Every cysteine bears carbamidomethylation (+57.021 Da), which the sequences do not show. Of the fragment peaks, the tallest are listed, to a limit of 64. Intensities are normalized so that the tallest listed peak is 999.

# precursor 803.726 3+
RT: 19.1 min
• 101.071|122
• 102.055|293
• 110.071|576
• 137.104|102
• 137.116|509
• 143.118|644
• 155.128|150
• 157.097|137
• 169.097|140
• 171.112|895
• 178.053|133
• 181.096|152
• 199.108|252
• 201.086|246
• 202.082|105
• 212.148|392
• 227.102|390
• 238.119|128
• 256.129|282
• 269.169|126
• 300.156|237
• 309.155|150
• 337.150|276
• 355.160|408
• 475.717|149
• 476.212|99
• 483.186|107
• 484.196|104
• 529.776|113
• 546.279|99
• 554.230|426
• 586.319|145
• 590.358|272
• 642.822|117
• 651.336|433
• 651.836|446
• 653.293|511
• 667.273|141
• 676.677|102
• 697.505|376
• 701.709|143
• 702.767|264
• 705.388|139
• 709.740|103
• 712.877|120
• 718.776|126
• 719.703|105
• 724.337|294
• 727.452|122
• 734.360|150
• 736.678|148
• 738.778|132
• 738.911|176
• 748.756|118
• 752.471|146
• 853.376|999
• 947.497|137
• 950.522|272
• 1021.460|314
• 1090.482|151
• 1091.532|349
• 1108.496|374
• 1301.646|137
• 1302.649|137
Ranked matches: {"SGGSGHAVAEPASPEQELDQNK(+8.01)GK(+8.01)": "very high, 99%"}
Chemical formula: C86[13C]12H157N27[15N]4O39 | Calculated mass: 2408.1539 Da | Cleavages seen: 14 of 23 | Protein match: Proliferation marker protein Ki-67 (MKI67, P46013) | Taxon: Homo sapiens | Neutral mass: 2408.156 Da
Peaks accounted for: 101.071 imm. Q, 102.055 imm. E, 110.071 imm. H, 137.116 y1-H2O, 155.128 y1, 202.082 b3, 212.148 y2, 238.119 int PAS-H2O, 256.129 int PAS, 300.156 int VAE, 337.150 int PEQ-H2O, 355.160 int PEQ, 475.717 b11++, 483.186 b6, 529.776 y9-NH3++, 554.230 b7, 590.358 y5, 642.822 y11-NH3++, 651.336 y11++, 651.836 y11++ 13C, 653.293 b8, 705.388 y6, 724.337 b9, 853.376 b10, 947.497 y8, 1021.460 b12, 1090.482 b13-H2O, 1108.496 b13, 1301.646 y11, 1302.649 y11 13C

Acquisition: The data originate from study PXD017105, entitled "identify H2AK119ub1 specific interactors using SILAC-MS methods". The sample comes from Homo sapiens. Digestion was done with trypsin. Fragment spectra were generated by HCD and measured on Q Exactive.